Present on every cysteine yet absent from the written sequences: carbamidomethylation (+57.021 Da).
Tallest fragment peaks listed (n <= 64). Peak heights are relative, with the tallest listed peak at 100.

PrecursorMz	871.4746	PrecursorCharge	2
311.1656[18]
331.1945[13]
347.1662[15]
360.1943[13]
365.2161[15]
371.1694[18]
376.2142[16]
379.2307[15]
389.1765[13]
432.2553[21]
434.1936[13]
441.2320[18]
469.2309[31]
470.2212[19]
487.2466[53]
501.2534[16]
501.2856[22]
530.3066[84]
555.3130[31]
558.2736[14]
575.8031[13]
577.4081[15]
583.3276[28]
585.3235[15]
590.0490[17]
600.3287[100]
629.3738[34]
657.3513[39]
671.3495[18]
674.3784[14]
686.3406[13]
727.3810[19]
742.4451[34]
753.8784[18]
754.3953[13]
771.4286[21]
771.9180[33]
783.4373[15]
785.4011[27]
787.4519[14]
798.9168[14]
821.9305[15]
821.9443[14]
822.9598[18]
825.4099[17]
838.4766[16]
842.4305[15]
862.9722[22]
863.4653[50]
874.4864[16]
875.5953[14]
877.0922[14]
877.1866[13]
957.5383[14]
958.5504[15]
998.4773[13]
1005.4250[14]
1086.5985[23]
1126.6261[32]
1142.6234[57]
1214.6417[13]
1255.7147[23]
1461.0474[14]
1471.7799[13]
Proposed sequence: VTASQLGQTNLVFVHK [0.99]
Mods: none | Calculated monoisotopic mass: 1740.9523 Da | Precursor mass error: -10.1 ppm | Share of listed intensity explained: 41% | Cleavages seen: 9 of 15 | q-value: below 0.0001 | Order not fixed by the main ion series: A3-Q5, T9-N10, F13-K16
Ions assigned:
600.3287,b6
530.3066,y4
1142.6234,y10
487.2466,b5
657.3513,b7
629.3738,y5
742.4451,y6
469.2309,b5-H2O
785.4011,b8
1255.7147,y11
862.9722,prec-NH3++
771.4286,y14++
727.3810,y13-NH3++
470.2212,b5-NH3
821.9443,y15++
957.5383,y8

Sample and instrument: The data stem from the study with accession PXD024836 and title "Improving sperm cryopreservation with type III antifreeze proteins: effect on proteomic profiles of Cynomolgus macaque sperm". Sample details: organism: Macaca fascicularis; material: sperm. The digesting enzyme was trypsin. Tandem mass spectra were obtained on timsTOF Pro.